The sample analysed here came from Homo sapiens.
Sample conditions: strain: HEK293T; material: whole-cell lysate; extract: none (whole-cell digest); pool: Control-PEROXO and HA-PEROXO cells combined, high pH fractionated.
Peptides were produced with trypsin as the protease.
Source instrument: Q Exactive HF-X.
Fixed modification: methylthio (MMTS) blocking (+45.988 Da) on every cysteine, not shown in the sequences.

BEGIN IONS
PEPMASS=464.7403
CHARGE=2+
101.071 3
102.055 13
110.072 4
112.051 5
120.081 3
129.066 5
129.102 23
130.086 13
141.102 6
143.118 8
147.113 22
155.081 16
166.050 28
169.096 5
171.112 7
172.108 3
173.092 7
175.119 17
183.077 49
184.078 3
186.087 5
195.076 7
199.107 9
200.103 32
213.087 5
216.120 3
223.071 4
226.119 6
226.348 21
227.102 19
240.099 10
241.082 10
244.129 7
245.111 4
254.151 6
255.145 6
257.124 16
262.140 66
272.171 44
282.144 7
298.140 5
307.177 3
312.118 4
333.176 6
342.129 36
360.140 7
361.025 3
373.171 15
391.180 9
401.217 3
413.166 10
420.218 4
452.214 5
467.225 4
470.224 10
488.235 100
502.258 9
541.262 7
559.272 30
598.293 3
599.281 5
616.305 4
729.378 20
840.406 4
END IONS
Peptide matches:
- AQGIAPEDK 0.99
Molecular formula: C39H65N11O15; Error: -0.1 ppm; Bond coverage: 7 of 8; Protein: Peptidyl-prolyl cis-trans isomerase D (PPID, Q08752); Protein positions: 333-341; Protein's organism: Homo sapiens; Stretches of unproven order: A1-Q2
Ion assignments: y4 (488.235); y2 (262.140); b2-NH3 (183.077); internal-PED (342.129); b2 (200.103); y5 (559.272); y1-H2O (129.102); y1 (147.113); y7 (729.378); internal-PE (227.102); b3 (257.124); y3-H2O (373.171); y1-NH3 (130.086); immonium E (102.055); internal-APED (413.166); y4-H2O (470.224); b3-NH3 (240.099); internal-PE-CO (199.107); y3 (391.180); internal-GI-CO (143.118); y2-H2O (244.129); internal-GI (171.112); y5-H2O (541.262); internal-AP-CO (141.102); internal-APE (298.140); internal-QG (186.087); internal-AP (169.096); y8-H2O++ (420.218); y8-NH3 (840.406); y2-NH3 (245.111); immonium Q (101.071); a2 (172.108); b2-NH3 iso1 (184.078)